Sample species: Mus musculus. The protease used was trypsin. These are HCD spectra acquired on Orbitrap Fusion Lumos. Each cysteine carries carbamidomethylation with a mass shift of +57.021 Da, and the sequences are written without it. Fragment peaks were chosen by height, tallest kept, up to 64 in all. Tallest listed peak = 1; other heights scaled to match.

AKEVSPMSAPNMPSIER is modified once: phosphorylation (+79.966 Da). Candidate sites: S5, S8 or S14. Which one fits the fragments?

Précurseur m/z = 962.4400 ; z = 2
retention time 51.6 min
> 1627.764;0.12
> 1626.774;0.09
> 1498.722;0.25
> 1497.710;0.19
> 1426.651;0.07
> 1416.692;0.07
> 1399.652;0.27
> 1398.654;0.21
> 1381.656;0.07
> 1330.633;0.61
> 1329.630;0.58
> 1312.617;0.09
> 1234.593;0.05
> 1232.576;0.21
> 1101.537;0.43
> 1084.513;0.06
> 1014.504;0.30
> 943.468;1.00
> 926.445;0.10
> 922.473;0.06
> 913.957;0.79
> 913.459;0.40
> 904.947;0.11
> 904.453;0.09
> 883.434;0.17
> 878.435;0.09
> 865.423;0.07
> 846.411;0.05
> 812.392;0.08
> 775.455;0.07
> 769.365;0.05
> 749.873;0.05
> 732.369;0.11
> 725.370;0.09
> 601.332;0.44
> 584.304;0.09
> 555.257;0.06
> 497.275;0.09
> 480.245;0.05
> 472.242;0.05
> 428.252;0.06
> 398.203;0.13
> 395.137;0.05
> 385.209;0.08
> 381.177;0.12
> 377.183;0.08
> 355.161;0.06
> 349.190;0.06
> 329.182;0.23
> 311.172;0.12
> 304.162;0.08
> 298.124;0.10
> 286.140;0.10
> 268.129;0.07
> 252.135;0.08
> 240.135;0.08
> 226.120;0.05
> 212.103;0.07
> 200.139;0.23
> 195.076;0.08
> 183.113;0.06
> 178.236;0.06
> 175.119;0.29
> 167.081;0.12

The ion evidence from y(10) at 1101.537, y(11) at 1232.576 and y(12) at 1329.630 matches a modified S5 and not a modification on S8. y(5) at 601.332, y(8) at 943.468 and y(12) at 1329.630 can be explained by S5 but not by S14. Position of the modification: S5. Written out: AKEVS[+79.9663]PMSAPNMPSIER.

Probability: 0.99
Ion assignments: y(1) 175.119 | b(2)-NH3 183.113 | b(2) 200.139 | int. PN 212.103 | y(2) 304.162 | b(3)-H2O 311.172 | b(3) 329.182 | b(4) 428.252 | y(8)++ 472.242 | b(5)-H3PO4 497.275 | y(5)-NH3 584.304 | y(5) 601.332 | b(7)-H3PO4 725.370 | y(6) 732.369 | b(8)-H3PO4 812.392 | y(7) 846.411 | b(9)-H3PO4 883.434 | precursor-H3PO4++ 913.459 | precursor-H3PO4++ iso1 913.957 | y(8)-NH3 926.445 | y(8) 943.468 | y(9) 1014.504 | y(10)-NH3 1084.513 | y(10) 1101.537 | y(11) 1232.576 | y(12) 1329.630 | y(12) iso1 1330.633 | y(13)-H3PO4 1398.654 | y(13)-H3PO4 iso1 1399.652 | y(14)-H3PO4 1497.710 | y(14)-H3PO4 iso1 1498.722 | y(15)-H3PO4 1626.774 | y(15)-H3PO4 iso1 1627.764